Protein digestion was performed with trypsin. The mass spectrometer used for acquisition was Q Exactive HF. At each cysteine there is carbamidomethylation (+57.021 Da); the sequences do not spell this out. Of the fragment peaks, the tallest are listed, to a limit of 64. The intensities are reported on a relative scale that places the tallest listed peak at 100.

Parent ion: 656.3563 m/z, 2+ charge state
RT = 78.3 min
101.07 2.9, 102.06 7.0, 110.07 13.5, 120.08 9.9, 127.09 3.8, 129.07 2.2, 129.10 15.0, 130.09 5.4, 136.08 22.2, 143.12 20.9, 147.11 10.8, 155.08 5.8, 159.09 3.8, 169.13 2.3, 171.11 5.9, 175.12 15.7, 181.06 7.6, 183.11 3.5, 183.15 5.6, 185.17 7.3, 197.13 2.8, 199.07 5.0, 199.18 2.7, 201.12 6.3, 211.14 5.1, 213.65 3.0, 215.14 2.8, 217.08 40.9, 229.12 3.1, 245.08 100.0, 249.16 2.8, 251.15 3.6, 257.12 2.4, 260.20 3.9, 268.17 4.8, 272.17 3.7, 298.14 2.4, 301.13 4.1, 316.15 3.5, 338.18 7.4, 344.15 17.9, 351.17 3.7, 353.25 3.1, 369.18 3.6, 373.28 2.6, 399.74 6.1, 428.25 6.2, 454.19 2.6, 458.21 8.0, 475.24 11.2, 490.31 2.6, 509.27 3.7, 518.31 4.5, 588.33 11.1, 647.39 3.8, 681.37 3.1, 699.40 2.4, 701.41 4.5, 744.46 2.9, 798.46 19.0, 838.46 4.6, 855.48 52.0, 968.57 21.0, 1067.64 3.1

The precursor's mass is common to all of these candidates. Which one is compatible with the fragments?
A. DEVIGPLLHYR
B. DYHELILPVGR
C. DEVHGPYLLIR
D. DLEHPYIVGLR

A - DEVIGPLLHYR.

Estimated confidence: high
Identified fragments: y1 175.12 | y2 338.18 | y3 475.24 | y4 588.33 | y5 701.41 | y6 798.46 | y6++ 399.74 | y7 855.48 | y7++ 428.25 | y8 968.57 | y9 1067.64 | b2 245.08 | b3 344.15 | y3-NH3 458.21 | y7-NH3 838.46 | a2 217.08 | a3 316.15 | int. GP-CO 127.09 | int. IG-CO 143.12 | int. GP 155.08 | int. IG 171.11 | int. PL-CO 183.15 | int. EV-CO 201.12 | int. PL 211.14 | int. EV 229.12 | int. LH 251.15 | int. IGP 268.17 | int. HY 301.13 | immonium E 102.06 | immonium H 110.07 | immonium Y 136.08